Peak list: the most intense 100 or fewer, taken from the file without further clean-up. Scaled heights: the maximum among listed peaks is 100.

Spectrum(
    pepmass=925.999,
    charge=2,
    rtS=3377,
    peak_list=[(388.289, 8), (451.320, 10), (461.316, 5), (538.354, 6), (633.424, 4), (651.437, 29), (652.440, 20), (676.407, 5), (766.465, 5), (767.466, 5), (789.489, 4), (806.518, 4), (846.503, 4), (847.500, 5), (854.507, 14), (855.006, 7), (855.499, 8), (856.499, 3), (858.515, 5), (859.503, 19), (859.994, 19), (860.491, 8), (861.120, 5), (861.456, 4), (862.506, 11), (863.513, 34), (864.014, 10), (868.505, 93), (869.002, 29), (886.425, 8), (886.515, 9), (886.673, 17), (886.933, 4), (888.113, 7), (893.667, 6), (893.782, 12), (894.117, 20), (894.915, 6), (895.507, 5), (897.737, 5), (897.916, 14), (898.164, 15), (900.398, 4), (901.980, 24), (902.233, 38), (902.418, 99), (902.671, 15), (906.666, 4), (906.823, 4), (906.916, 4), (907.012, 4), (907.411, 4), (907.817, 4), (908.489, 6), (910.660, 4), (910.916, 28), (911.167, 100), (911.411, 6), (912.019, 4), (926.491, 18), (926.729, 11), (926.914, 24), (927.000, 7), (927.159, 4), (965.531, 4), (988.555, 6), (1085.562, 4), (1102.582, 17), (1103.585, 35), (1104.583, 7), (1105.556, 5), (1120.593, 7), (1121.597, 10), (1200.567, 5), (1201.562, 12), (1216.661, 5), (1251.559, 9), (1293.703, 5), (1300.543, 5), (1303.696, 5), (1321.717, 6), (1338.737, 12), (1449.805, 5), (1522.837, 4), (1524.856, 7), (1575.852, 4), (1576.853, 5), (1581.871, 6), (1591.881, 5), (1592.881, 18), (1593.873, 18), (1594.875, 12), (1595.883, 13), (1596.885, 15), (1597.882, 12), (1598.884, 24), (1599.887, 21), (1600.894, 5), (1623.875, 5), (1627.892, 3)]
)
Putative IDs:
  (tmtpro)-RTNIS(ph)EDLSK(tmtpro) 90%
PTMs: a TMTpro tag on the N-terminus, phosphorylation on S5 and a TMTpro tag on K10
Chemical formula: C63[13C]14H134N17[15N]4O28P
Monoisotopic mass: 1849.9796 Da
Intensity explained: 9%
Cleavages seen: 8 of 9
Protein match: Guanylate cyclase alpha (GCalpha, Q8IHY1)
Position in protein: 697-706
Organism: Plasmodium falciparum
Observed mass: 1849.983 Da
Residues whose order the peaks leave open: T2-N3
Explained peaks: 451.320 = y1; 461.316 = b1; 538.354 = y2; 633.424 = y3-H2O; 651.437 = y3; 652.440 = y3 13C; 676.407 = b3; 766.465 = y4; 789.489 = b4; 858.515 = b5-H3PO4; 895.507 = y5; 1102.582 = b7-H3PO4; 1200.567 = b7

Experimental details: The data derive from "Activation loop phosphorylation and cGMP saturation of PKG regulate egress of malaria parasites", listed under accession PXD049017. Species of origin: Plasmodium falciparum 3D7. Sample details: strain: 3D7; material: schizonts; treatment: compound 2 for 2 h then washout for 15 min; extract: phosphopeptides (SMOAC TiO2 and Fe-NTA), high pH reversed-phase fraction; tmt mix: PKG-GFP control, pkg T695A and pkg T695E lines (rapamycin treated), 3 biological x 2 technical replicates; fraction: 4. Proteolysis: trypsin. Note that the data were acquired on Orbitrap Eclipse with CID fragmentation.